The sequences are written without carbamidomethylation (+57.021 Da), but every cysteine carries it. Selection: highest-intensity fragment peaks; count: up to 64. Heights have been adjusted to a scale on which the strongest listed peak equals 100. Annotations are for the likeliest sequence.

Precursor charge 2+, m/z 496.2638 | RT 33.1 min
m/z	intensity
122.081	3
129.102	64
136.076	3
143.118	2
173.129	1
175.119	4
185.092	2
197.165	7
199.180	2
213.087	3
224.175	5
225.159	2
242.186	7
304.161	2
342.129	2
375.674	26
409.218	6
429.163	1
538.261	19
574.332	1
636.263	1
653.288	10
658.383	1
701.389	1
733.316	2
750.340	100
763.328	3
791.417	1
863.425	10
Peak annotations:
750.340,y6
375.674,y6^2+
538.261,y4
863.425,y7
653.288,y5
242.186,b2
409.218,y3
224.175,b2-18
175.119,y1
213.087,PD internal
225.159,b2-17
733.316,y6-17
185.092,PD-28 internal
342.129,PDE internal
636.263,y5-17
429.163,PDES internal
Shortlist:
1) KLPDESFR	secure, 99%
Modifications: none
Calculated monoisotopic mass: 990.5134 Da
Error: -0.4 ppm
Matched intensity: 68%
Bonds covered: 6 of 7
Organism: Homo sapiens
Order not fixed by the main ion series: S6-F7

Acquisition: Derived from Homo sapiens. Fragmentation type: HCD.